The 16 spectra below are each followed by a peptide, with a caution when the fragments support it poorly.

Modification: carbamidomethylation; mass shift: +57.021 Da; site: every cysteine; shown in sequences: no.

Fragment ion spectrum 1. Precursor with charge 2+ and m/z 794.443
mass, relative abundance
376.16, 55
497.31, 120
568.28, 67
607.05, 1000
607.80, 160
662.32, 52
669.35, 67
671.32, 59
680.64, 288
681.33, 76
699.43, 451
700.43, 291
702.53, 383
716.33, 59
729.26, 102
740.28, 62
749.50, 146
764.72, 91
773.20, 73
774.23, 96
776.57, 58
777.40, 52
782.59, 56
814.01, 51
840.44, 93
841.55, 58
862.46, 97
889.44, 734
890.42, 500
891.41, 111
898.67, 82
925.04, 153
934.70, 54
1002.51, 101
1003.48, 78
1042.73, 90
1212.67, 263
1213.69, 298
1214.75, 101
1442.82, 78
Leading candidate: DLFPLLPEAFQGIK, very likely
Modifications: none
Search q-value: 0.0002
Explained peaks:
ion	m/z
b3	376.16
b5-H2O	568.28
y11 2+	607.05
y12 2+	680.64
b6-H2O	681.33
b6	699.43
y8	889.44
y8 iso1	890.42
y9	1002.51
y9 iso1	1003.48
y11	1212.67

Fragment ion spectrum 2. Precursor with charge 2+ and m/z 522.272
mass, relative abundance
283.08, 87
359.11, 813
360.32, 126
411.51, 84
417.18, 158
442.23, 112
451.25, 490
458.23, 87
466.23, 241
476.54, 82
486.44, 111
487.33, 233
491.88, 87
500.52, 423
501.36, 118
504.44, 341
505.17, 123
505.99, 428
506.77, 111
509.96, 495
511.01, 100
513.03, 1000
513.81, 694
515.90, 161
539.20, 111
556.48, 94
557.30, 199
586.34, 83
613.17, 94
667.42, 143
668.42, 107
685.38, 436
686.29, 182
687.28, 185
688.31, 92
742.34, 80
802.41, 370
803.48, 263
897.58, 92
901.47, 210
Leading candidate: AAVDTVQPDK, near certain
Modifications: none
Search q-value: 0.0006
Explained peaks:
ion	m/z
y3	359.11
y8 2+	451.25
b5	458.23
y4	487.33
precursor-H2O 2+	513.03
b6-H2O	539.20
b6	557.30
y5	586.34
b7-H2O	667.42
b7	685.38
b7 iso1	686.29
y6	687.28
y6 iso1	688.31
y7	802.41
b9	897.58
y8	901.47

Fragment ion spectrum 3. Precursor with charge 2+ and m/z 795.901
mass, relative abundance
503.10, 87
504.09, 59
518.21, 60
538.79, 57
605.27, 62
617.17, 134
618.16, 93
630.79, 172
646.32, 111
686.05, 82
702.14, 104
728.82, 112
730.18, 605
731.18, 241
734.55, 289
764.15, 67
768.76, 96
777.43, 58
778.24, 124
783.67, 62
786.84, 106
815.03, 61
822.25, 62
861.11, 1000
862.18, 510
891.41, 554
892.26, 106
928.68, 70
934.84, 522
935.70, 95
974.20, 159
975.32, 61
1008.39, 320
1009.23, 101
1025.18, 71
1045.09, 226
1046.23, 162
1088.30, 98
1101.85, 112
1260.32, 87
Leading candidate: GFDLIALPGGM[Oxidation]PGSSR, very likely
Modifications: oxidation on M11
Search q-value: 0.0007
Explained peaks:
ion	m/z
y5	503.10
a5	518.21
b6	617.17
a7	702.14
b7	730.18
b7 iso1	731.18
y8	764.15
precursor-H2O 2+	786.84
y9	861.11
y9 iso1	862.18
y10	974.20
y10 iso1	975.32
y11	1045.09
y11 iso1	1046.23
b11	1088.30

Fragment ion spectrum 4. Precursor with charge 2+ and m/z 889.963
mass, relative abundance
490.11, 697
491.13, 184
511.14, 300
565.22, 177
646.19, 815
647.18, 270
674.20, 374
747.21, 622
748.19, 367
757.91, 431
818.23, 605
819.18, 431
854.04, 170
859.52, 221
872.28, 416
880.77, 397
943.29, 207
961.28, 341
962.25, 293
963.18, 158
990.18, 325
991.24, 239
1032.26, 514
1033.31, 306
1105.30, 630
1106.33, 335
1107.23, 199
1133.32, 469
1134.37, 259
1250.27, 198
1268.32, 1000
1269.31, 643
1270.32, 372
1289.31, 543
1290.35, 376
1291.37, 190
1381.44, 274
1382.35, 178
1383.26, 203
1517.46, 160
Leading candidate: GIQVLYDTAATGVDLDK, near certain
Modifications: none
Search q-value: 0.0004
Explained peaks:
ion	m/z
y4	490.11
y4 iso1	491.13
b5	511.14
y6	646.19
y6 iso1	647.18
b6	674.20
y7	747.21
y7 iso1	748.19
y8	818.23
b8-H2O	872.28
precursor-H2O 2+	880.77
b9-H2O	943.29
b9	961.28
y10	990.18
y10 iso1	991.24
b10	1032.26
b10 iso1	1033.31
y11	1105.30
y11 iso1	1106.33
b11	1133.32
b11 iso1	1134.37
y12	1268.32
y12 iso1	1269.31
y13	1381.44
y13 iso1	1382.35
b15	1517.46

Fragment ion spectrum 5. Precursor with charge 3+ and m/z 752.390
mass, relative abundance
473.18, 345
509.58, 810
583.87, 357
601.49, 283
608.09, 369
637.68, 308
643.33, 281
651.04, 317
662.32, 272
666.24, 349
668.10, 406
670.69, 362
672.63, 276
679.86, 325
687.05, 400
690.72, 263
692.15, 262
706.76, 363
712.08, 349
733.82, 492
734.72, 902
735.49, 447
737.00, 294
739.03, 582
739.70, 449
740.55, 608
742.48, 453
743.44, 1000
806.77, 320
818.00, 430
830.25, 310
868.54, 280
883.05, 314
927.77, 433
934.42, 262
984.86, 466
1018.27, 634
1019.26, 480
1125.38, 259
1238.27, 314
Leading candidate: LDALIADPEGELPAETFNALR, toss-up
Explained peaks:
ion	m/z
y4	473.18
b13 2+	668.10
b7	712.08
y15 2+	830.25
b19 2+	984.86
y9	1018.27
y9 iso1	1019.26

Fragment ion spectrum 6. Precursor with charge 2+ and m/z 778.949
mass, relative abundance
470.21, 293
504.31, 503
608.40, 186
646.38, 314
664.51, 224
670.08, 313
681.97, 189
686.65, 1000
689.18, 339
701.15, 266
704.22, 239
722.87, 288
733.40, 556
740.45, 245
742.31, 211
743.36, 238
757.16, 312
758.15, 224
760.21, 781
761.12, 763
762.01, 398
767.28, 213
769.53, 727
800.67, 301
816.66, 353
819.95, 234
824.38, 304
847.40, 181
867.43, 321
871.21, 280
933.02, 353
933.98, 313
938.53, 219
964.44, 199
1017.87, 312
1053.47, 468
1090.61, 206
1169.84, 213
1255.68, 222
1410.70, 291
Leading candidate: ANPLAMILSAAMLLK, near certain
Modifications: none
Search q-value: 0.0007
Explained peaks:
ion	m/z
y4	504.31
y6	646.38
y13 2+	686.65
y7	733.40
y14 2+	743.36
b8	824.38
b10-H2O	964.44
b11	1053.47
y10	1090.61
b14	1410.70

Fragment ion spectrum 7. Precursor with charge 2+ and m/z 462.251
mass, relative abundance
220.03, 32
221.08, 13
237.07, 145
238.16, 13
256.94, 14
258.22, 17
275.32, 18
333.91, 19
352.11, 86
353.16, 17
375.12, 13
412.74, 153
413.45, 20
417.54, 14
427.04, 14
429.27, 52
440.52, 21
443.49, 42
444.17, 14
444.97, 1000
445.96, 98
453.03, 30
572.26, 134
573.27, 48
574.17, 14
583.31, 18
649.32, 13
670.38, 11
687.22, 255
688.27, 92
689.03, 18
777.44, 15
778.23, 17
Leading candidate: VHDPTVQK, near certain
Modifications: none
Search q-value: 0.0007
Explained peaks:
ion	m/z
b2-NH3	220.03
b2	237.07
b3	352.11
b3 iso1	353.16
y7 2+	412.74
y5	572.26
y5 iso1	573.27
y6	687.22
y6 iso1	688.27

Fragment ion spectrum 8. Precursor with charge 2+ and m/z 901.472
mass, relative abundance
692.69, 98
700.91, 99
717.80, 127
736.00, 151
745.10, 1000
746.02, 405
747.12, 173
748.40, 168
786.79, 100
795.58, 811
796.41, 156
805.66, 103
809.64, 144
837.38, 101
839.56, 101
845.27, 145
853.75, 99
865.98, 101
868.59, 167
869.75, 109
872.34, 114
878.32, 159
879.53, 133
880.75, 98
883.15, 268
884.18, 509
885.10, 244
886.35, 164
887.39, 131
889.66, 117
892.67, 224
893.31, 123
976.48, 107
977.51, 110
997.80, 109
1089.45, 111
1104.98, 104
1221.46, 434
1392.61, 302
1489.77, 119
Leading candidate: IVTPNGMIAGTVEVSEGK, very likely
Modifications: none
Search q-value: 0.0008
Explained peaks:
ion	m/z
y15 2+	745.10
y16 2+	795.58
y17 2+	845.27
precursor-H2O 2+	892.67
y10	976.48
y11	1089.45

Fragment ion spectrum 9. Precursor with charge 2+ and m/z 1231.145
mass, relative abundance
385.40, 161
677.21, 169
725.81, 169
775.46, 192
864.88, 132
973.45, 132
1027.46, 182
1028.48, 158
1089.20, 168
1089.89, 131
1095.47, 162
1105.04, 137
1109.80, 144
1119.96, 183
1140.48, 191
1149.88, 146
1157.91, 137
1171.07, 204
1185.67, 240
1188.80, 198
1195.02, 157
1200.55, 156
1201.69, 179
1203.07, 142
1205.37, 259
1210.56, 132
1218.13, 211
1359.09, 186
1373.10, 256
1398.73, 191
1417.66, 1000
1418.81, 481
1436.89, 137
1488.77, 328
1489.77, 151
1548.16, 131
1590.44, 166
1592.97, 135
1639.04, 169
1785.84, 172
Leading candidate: VIGDVIDNFAPTAEMLVQYPIR, toss-up
Explained peaks:
ion	m/z
y3 or b4	385.40
y6	775.46
b9	973.45
b10-NH3	1027.46
y10-H2O	1201.69
y12	1417.66
y12 iso1	1418.81
y13	1488.77
y13 iso1	1489.77
b17	1785.84

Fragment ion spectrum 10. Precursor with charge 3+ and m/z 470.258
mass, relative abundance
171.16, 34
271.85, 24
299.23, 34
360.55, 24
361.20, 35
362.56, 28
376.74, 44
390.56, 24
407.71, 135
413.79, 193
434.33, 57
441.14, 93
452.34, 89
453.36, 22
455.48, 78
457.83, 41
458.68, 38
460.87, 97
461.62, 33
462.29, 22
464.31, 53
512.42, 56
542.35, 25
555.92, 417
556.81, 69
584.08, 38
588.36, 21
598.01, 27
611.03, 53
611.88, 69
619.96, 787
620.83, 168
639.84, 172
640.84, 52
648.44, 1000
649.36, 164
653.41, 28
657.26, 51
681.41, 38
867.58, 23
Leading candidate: LGQSRPIYEAFK, near certain
Modifications: none
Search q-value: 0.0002
Explained peaks:
ion	m/z
b2	171.16
b5 2+	271.85
b3	299.23
y10-H2O 3+	407.71
y10 3+	413.79
y7 2+	434.33
y8 2+	512.42
b5	542.35
y9 2+	555.92
y10 2+	619.96
y11 2+	648.44
y5	657.26
y7	867.58

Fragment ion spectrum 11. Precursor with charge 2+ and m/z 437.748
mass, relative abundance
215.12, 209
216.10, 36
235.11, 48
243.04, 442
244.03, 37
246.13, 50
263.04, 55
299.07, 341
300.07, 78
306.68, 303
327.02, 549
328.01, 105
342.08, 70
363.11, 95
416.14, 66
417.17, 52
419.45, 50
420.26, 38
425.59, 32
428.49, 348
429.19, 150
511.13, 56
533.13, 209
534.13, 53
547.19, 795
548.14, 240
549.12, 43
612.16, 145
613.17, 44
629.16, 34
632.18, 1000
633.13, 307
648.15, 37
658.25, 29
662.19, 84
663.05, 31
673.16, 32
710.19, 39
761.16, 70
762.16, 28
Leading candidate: LEVSAEVK, near certain
Modifications: none
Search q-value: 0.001
Explained peaks:
ion	m/z
a2	215.12
b2	243.04
y2	246.13
b3	342.08
precursor-H2O 2+	428.49
y5	533.13
y5 iso1	534.13
b6	629.16
y6	632.18
y6 iso1	633.13
b7-H2O	710.19
y7	761.16
y7 iso1	762.16

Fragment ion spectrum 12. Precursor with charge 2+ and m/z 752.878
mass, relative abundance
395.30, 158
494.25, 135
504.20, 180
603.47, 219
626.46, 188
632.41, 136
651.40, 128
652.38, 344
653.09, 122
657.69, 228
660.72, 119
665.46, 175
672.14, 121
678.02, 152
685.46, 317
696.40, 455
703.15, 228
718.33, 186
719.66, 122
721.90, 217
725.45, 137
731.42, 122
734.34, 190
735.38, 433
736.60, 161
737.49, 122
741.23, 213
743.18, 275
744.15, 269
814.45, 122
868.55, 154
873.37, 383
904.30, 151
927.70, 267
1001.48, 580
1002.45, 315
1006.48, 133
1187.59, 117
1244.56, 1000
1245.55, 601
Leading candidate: IFGWQDTYVFTK, near certain
Modifications: none
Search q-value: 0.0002
Explained peaks:
ion	m/z
y3	395.30
y4	494.25
b4	504.20
b5	632.41
y11 2+	696.40
y7	873.37
y8	1001.48
y8 iso1	1002.45
y9	1187.59
y10	1244.56
y10 iso1	1245.55

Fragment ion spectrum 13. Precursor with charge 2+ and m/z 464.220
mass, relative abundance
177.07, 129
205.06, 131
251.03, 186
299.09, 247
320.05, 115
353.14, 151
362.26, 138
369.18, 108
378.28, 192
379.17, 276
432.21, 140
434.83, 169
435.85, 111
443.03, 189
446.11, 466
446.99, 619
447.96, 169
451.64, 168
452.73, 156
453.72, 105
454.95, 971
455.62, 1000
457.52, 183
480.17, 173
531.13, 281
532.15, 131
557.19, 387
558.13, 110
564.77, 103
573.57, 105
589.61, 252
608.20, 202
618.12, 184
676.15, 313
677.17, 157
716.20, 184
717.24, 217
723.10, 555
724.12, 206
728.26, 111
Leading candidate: GFDQTFGR, near certain
Modifications: none
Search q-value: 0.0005
Explained peaks:
ion	m/z
a2	177.07
b2	205.06
b3	320.05
y3	379.17
precursor-H2O 2+	454.95
y4	480.17
b5-H2O	531.13
y5	608.20
y6	723.10
y6 iso1	724.12

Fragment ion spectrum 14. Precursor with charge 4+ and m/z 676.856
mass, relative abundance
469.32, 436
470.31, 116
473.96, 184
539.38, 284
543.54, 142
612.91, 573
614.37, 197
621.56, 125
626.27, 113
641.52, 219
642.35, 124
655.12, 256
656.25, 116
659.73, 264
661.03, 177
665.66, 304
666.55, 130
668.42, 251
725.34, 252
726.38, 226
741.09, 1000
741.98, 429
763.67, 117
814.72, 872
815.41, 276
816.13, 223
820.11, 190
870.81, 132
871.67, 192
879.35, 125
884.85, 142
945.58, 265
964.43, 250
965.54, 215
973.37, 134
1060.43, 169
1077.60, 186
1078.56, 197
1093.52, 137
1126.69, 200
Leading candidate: FPYDLVGTALFGDGASGVIVGAQPQPK, very likely
Modifications: none
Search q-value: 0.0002
Explained peaks:
ion	m/z
y4	469.32
y4 iso1	470.31
b11 2+	612.91
y13 2+	626.27
y14 2+	655.12
y6	668.42
y7	725.34
y16 2+	741.09
y17 2+	814.72
b9	964.43
b10	1077.60

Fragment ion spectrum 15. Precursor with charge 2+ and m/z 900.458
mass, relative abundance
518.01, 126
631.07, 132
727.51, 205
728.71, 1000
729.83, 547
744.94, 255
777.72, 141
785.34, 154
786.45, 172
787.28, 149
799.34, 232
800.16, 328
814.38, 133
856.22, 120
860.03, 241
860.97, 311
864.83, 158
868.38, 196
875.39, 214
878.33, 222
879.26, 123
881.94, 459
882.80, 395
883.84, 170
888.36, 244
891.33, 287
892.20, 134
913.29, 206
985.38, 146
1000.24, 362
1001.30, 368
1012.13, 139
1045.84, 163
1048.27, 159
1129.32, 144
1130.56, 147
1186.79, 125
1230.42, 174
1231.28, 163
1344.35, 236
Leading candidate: IDVQNTESNPALEEIK, near certain
Modifications: none
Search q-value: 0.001
Explained peaks:
ion	m/z
y4	518.01
y5	631.07
y14 2+	786.45
y7	799.34
b7	800.16
precursor-H2O 2+	891.33
y8	913.29
y9	1000.24
b9	1001.30
y10	1129.32
y11	1230.42
y11 iso1	1231.28
y12	1344.35

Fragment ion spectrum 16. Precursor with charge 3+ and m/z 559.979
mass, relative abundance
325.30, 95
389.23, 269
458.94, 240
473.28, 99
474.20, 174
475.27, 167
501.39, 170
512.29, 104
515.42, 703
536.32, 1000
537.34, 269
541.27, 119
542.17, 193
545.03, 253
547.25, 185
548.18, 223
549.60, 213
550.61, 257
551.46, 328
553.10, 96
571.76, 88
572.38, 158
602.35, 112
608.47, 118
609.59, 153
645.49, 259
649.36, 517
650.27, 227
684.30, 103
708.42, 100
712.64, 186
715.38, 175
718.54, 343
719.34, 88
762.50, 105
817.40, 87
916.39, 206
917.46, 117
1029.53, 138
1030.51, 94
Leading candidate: IEGKPYEVLLFVDR, very likely
Modifications: none
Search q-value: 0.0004
Explained peaks:
ion	m/z
y5 2+	325.30
y3	389.23
b8 2+	458.94
b9 2+	515.42
y4	536.32
y4 iso1	537.34
b10 2+	571.76
b11 2+	645.49
y5	649.36
y5 iso1	650.27
y12 2+	718.54
y6	762.50
b7	817.40
b8	916.39
b8 iso1	917.46
b9	1029.53
b9 iso1	1030.51

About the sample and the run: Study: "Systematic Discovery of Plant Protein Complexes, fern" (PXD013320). The sample was prepared from Ceratopteris richardii. Proteins were proteolysed with trypsin. Spectra from Orbitrap Fusion. Expect fragment mass errors of up to 0.5 m/z.